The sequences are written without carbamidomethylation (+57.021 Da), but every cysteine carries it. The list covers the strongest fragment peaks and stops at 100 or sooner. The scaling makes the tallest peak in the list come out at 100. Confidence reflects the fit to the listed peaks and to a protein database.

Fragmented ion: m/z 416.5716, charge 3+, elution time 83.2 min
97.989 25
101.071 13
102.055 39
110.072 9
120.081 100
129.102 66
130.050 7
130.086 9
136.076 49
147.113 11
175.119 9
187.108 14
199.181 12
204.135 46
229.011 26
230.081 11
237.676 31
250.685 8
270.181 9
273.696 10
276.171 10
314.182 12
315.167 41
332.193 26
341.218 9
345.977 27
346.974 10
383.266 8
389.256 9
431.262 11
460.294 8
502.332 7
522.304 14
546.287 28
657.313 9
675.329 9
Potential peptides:
  FKLIAEDVQGK	0.99
Molecular formula: C57H94N14O17 | Mass error: +0.7 ppm | Explained intensity: 62% | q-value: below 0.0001 | Observed mass: 1246.693 Da | Order taken from the database: F1-K2
Annotated peaks:
- 147.113: y1+
- 204.135: y2+
- 332.193: y3+
- 431.262: y4+
- 546.287: y5+
- 675.329: y6+
- 276.171: b2+
- 389.256: b3+
- 502.332: b4+
- 129.102: y1-H2O+
- 130.086: y1-NH3+
- 187.108: y2-NH3+
- 314.182: y3-H2O+
- 315.167: y3-NH3+
- 657.313: y6-H2O+
- 101.071: immonium Q
- 102.055: immonium E
- 120.081: immonium F

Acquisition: Source organism: Caenorhabditis elegans. Sample conditions: material: whole animals, neuronal proteins labelled by TurboID; genotype: pan-neuronal pkc-1(A160E) gain of function; pan-neuronal TurboID; time: young adult; extract: streptavidin-enriched proteins, total peptides. Digestion enzyme: trypsin. The peptide ions were fragmented by HCD; the mass spectrometer was Q Exactive HF.